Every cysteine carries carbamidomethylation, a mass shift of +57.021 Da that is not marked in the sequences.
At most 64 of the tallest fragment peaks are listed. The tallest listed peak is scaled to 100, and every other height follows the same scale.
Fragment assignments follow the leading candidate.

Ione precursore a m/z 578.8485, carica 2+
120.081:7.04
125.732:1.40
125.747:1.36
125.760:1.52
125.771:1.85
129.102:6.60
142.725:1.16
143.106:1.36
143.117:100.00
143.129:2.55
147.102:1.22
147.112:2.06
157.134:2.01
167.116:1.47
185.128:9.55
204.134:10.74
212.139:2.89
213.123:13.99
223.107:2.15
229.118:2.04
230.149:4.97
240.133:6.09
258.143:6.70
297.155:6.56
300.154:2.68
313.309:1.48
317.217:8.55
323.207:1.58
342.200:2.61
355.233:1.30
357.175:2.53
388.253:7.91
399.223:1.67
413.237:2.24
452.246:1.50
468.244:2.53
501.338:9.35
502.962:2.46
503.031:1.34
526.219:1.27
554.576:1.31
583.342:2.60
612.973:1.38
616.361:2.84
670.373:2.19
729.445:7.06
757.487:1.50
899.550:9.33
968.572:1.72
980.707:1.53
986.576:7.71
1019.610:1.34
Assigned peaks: 147.112 = y1, 204.134 = y2, 388.253 = y4, 229.118 = b2, 342.200 = b3, 413.237 = b4, 670.373 = b6, 129.102 = y1-H2O, 258.143 = y3-NH3
Ranked matches:
- DLLAEKVLAGK	85%
Molecular formula: C52H93N13O16
Precursor error: -3.3 ppm
Matched intensity: 15%
Cleavages seen: 7 of 10
Taxon: Homo sapiens
Specificity: one end was not made by the enzyme

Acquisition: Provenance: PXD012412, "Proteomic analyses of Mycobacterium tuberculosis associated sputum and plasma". The study covers Mycobacterium tuberculosis and Homo sapiens. Sample conditions: extract: FASP tryptic digest. Peptides were generated by digestion with trypsin. Fragmentation by HCD; spectra measured on Q Exactive.